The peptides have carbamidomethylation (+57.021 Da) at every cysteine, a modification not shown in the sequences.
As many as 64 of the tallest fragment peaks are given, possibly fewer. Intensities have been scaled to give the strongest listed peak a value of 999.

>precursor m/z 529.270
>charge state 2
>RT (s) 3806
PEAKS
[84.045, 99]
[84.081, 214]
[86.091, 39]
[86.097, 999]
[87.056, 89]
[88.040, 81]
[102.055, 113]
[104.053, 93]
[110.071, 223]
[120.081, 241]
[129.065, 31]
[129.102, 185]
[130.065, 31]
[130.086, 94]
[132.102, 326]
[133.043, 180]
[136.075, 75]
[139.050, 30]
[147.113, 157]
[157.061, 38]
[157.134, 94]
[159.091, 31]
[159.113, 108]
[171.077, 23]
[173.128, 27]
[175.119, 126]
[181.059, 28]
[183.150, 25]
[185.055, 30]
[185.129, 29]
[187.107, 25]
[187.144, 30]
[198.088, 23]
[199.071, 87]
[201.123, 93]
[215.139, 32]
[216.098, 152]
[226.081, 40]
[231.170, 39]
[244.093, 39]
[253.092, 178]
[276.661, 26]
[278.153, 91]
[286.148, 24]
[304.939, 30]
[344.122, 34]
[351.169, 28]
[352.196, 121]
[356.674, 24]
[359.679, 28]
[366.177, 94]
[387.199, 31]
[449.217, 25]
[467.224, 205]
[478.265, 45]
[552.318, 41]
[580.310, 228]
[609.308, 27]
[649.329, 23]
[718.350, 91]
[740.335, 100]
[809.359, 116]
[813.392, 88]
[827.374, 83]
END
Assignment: TLHDLCSVL
Chance of being right: 0.99
Chemical formula: C45H76N12O15S
Intensity explained: 52%
Bond coverage: 7 of 8
Protein match: Opine dehydrogenase domain-containing protein (DPMN_082281, A0A9D4BGQ0)
Residues: 392-400
Observed mass: 1056.525 Da
Order taken from the database: T1-L2
Assignments:
mz,ion
86.097,Imm-L/I
88.040,Imm-D
110.071,Imm-H
132.102,y1
133.043,Imm-C(cam)
159.113,internal SV-CO
187.107,internal SV
187.144,a2
215.139,b2
231.170,y2
253.092,internal HD
352.196,b3
366.177,internal LHD
449.217,b4-H2O
467.224,b4
552.318,a5
580.310,b5
740.335,b6
809.359,b7-H2O
827.374,b7

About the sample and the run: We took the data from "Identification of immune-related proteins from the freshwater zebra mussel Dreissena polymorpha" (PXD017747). The sample is from Dreissena polymorpha. The protease here was trypsin. Instrument: Q Exactive HF.